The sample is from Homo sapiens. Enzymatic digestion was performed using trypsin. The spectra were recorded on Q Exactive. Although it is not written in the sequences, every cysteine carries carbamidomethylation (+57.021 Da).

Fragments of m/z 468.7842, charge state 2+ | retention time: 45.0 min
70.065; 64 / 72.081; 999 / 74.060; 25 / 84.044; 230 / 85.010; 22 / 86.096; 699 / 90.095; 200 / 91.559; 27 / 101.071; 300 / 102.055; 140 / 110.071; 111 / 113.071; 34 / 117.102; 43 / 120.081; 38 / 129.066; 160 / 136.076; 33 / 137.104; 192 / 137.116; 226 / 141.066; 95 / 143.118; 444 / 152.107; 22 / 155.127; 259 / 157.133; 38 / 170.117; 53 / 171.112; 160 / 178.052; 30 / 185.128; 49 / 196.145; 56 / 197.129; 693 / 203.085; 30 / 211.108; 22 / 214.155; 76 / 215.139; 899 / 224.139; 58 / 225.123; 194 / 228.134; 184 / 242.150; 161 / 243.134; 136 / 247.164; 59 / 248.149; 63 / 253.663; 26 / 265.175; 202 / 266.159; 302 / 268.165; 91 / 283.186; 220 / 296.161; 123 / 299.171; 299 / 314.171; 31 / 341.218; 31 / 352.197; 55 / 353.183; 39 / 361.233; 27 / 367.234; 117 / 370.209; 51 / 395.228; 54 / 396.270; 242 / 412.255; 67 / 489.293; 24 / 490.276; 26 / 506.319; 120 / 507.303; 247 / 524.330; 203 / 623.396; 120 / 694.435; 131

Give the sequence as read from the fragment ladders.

The precursor ion at m/z 468.7842 carries charge 2+, so its neutral mass is 935.554 Da.

y fragments, read from the C-terminus, starting with one water and one proton (19.018):
y1 155.127: +136.109 = K(+8.01)
y2 283.186: +128.059 = Q
y3 396.270: +113.084 = L/I
y4 524.330: +128.060 = Q
y5 623.396: +99.066 = V
y6 694.435: +71.039 = A
Going from the last y ion to the whole peptide (MH+): 242.13 = possibly E + L/I, or K + N

b ladder (N-terminus first), start = proton (1.007):
b2 243.134: +242.127 = possibly E + L/I, or K + N
b3 314.171: +71.037 = A

Result: (242.127 Da)AVQLQK[Label:13C(6)15N(2)], incomplete where a mass is shown. I and L are not distinguished.

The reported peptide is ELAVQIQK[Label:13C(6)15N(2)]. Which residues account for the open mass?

EL weighs 242.127, for the gap of 242.127.
Peptide mass: 935.553 Da (calculated).

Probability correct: 0.99
Peak annotations: 72.081 = imm. V, 84.044 = imm. E-H2O, 86.096 = imm. L/I, 101.071 = imm. Q, 102.055 = a1, 137.116 = y1-H2O, 143.118 = AV-CO internal, 155.127 = y1, 157.133 = LA-CO internal, 171.112 = AV internal, 185.128 = LA internal, 214.155 = QI-CO internal, 215.139 = a2, 225.123 = b2-H2O, 228.134 = VQ internal, 242.150 = QI internal, 243.134 = b2, 265.175 = y2-H2O, 266.159 = y2-NH3, 283.186 = y2, 296.161 = b3-H2O, 299.171 = AVQ internal, 314.171 = b3, 341.218 = VQI internal, 370.209 = QIQ internal, 395.228 = b4-H2O, 396.270 = y3, 412.255 = LAVQ internal, 506.319 = y4-H2O, 507.303 = y4-NH3, 524.330 = y4, 623.396 = y5, 694.435 = y6